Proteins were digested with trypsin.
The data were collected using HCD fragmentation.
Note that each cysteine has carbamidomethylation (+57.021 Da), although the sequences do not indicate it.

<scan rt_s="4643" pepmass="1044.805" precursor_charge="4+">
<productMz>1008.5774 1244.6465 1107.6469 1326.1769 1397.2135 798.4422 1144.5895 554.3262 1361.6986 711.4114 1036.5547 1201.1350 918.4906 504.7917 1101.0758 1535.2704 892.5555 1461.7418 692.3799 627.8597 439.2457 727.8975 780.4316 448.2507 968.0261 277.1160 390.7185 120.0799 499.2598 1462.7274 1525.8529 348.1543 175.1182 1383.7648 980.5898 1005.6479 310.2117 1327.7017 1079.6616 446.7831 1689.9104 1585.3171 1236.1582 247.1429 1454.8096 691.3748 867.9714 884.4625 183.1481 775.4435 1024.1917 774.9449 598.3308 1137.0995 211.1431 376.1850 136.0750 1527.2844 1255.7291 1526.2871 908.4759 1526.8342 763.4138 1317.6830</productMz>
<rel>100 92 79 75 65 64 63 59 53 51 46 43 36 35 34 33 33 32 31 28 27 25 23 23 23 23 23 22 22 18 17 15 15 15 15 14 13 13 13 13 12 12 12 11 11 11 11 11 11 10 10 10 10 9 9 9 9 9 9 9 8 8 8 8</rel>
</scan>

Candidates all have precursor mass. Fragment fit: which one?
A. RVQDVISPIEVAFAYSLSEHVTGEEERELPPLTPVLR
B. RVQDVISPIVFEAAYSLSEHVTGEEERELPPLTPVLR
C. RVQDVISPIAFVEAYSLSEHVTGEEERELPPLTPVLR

Option B: RVQDVISPIVFEAAYSLSEHVTGEEERELPPLTPVLR.

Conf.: confident
Marked peaks: {"y1 +R": 175.12, "y8": 892.56, "y8^2": 446.78, "y9 +L": 1005.65, "y13^2": 774.94, "y15^2 +GE": 867.97, "y16^2 +T": 918.49, "y17^2 +V": 968.03, "y18^2 +H": 1036.55, "y18^3": 691.37, "y19^2 +E": 1101.08, "y20^2 +S": 1144.59, "y21^2 +L": 1201.14, "y22^2 +S": 1244.65, "y23^2 +Y": 1326.18, "y23^3": 884.46, "y24^2 +A": 1361.70, "y25^2 +A": 1397.21, "y26^2 +E": 1461.74, "y27^2 +F": 1535.27, "b4": 499.26, "b5 +V": 598.33, "b6 +I": 711.41, "b7 +S": 798.44, "b8^2 +P": 448.25, "b9 +I": 1008.58, "b9^2": 504.79, "b10 +V": 1107.65, "b10^2": 554.33, "b11^2 +F": 627.86, "b12 +E": 1383.76, "b12^2": 692.38, "b13 +A": 1454.81, "b13^2": 727.90, "b14^2 +A": 763.41, "y23-NH3^2": 1317.68, "y27-H2O^2": 1526.29, "b2-NH3^2": 120.08, "b7-H2O": 780.43, "b7-H2O^2": 390.72, "b8-H2O^2": 439.25, "a9": 980.59, "int PI-CO": 183.15, "int PI": 211.14, "int VF": 247.14, "int FE": 277.12, "int PIV": 310.21, "int FEA": 348.15, "int VFE": 376.19, "Y immonium": 136.08, "y13^2 iso1": 775.44}